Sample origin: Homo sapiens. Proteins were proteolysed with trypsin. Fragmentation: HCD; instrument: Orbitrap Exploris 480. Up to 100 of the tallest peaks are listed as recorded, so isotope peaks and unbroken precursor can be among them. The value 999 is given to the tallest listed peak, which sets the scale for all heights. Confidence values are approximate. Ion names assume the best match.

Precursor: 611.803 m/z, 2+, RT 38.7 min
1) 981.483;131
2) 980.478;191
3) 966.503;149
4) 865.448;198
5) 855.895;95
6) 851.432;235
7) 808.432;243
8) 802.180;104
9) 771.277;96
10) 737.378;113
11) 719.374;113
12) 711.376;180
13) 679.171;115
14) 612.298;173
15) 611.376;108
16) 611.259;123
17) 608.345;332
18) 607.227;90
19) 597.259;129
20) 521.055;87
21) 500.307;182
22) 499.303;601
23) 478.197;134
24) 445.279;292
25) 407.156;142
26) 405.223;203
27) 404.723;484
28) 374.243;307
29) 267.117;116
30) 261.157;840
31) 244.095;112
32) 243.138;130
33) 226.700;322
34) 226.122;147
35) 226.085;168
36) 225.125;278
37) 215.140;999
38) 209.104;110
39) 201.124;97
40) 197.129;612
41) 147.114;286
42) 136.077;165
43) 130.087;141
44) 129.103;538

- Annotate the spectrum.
  y1 (147.114), y2 (261.157), y3 (374.243), y4 (445.279), y5 (608.345), y7 (851.432), y8 (980.478), b2 (243.138), y1-H2O (129.103), y1-NH3 (130.087), y6-H2O (719.374), b2-H2O (225.125), b5-H2O (597.259), a2 (215.140), int. EN-H2O (226.085), int. EN (244.095), int. NEY (407.156), int. NEYA (478.197), immonium Y (136.077), y8 isotope (981.483)

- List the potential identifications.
  1. ELENEYAINK (prob. 0.99)